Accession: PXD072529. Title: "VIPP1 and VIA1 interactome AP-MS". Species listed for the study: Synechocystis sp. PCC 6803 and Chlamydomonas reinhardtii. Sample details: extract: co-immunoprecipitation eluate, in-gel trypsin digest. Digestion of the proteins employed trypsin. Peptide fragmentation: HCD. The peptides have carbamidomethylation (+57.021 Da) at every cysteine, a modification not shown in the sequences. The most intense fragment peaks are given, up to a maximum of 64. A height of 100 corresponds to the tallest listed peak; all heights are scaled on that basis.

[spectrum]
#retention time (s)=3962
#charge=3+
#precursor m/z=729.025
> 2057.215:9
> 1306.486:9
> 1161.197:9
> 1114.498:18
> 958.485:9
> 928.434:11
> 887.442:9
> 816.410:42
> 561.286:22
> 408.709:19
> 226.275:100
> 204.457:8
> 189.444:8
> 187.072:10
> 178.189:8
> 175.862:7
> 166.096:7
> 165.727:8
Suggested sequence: IGEGQTENVGELAAPSAPTESK (fairly high)
Molecular formula: C91H149N25O37 | Calculated monoisotopic mass: 2184.0546 Da | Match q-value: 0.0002 | Source protein: Uncharacterized protein (CHLRE_11g468377v5, A0A2K3D855) | Observed mass: 2184.053 Da | Residues the ladder does not order: I1-V9, G10-E11, P15-A17, P18-K22
Annotated peaks:
| m/z | ion |
|---|---|
| 187.072 | int GE |
| 408.709 | y8++ |
| 561.286 | y5+ |
| 816.410 | y8+ |
| 887.442 | y9+ |
| 928.434 | b9+ |
| 958.485 | y10+ |
| 1114.498 | b11+ |